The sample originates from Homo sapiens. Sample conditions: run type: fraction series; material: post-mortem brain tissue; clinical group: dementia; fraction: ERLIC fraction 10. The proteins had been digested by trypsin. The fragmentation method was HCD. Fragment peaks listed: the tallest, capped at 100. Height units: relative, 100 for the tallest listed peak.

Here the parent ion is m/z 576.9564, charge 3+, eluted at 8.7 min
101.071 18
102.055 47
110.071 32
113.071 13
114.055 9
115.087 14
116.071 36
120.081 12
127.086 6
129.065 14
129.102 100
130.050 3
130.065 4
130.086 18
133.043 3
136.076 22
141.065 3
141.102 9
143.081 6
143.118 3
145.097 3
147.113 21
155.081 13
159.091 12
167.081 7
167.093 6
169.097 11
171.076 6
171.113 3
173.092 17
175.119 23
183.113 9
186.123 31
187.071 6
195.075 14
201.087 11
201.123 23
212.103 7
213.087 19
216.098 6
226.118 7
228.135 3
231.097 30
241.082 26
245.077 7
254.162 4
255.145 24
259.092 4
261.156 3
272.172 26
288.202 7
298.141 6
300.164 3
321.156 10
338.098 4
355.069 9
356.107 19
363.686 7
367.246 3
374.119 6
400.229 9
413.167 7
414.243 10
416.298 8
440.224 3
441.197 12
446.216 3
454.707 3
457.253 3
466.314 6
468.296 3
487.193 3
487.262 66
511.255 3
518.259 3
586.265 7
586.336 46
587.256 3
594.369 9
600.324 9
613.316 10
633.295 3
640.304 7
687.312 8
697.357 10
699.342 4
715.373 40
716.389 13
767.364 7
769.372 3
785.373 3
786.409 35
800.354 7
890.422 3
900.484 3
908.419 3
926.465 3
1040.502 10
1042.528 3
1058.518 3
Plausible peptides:
* EEDIGKNR[+0.9840]AEVSQPR | 0.60
* EEDIGKN[+0.9840]RAEVSQPR | 0.40
Source protein: Ubiquitin-like modifier-activating enzyme 1 (UBA1, P22314); Observed mass: 1727.847 Da
Ion assignments for the leading candidate: y4 487.262; a1 102.055; y5 586.336; y6 715.373; y7 786.409; a2 231.097; y2 272.172; b2-H2O 241.082; y2-NH3 255.145; y1 175.119; b3-H2O 356.107; imm Q 101.071; y6-H2O 697.357; y11-NH3²⁺ 613.316; y9-NH3 1040.502; y3 400.229; b3 374.119; b2 259.092; y2-H2O 254.162; int GKNR[+0.9840] 457.253; int GKN 300.164; y8-NH3 926.465